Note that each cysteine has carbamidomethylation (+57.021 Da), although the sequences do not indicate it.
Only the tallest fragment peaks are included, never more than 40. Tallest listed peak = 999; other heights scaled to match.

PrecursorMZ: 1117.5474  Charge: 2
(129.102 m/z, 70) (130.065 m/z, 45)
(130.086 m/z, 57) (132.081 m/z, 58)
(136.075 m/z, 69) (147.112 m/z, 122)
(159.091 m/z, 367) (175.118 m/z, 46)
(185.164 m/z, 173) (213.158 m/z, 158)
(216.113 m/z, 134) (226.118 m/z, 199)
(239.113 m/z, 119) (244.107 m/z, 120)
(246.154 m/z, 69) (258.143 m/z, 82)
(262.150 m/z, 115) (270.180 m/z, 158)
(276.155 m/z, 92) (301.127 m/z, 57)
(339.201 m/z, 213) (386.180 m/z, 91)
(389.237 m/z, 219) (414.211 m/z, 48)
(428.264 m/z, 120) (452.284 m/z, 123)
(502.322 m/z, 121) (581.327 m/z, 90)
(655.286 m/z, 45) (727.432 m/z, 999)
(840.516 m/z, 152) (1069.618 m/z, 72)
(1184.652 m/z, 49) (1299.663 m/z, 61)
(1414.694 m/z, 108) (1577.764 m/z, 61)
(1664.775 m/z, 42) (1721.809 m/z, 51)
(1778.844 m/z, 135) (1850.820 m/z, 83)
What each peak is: 147.112 [y1], 276.155 [y2], 389.237 [y3], 502.322 [y4], 727.432 [y6], 840.516 [y7], 1069.618 [y9], 1184.652 [y10], 1299.663 [y11], 1414.694 [y12], 1577.764 [y13], 1664.775 [y14], 1721.809 [y15], 1778.844 [y16], 213.158 [b2], 270.180 [b3], 129.102 [y1-H2O], 130.086 [y1-NH3], 258.143 [y2-H2O], 185.164 [a2], 216.113 [internal GW-CO], 226.118 [internal PQ], 244.107 [internal GW], 301.127 [internal GWG], 339.201 [internal QLP], 414.211 [internal LGWG], 452.284 [internal LPQI], 581.327 [internal PQILE], 136.075 [imm(Y)], 159.091 [imm(W)]
Top candidate: VLGWGGSYDDDTQLPQILEK
Est. probability: 0.99
Not ruled out: none
Modified residues: none
Formula: C100H152N24O34
Mass error: -4.5 ppm
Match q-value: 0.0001
Neutral mass: 2233.080 Da

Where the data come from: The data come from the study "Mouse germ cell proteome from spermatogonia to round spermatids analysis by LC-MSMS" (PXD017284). Sample: Mus musculus. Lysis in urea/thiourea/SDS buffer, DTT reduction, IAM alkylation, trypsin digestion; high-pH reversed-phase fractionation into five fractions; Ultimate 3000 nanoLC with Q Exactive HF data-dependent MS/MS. Conditions of this sample: material: male germ cells; fraction: fraction 2. Proteins were digested with trypsin. The mass spectrometer used was Q Exactive HF, with HCD as the fragmentation method.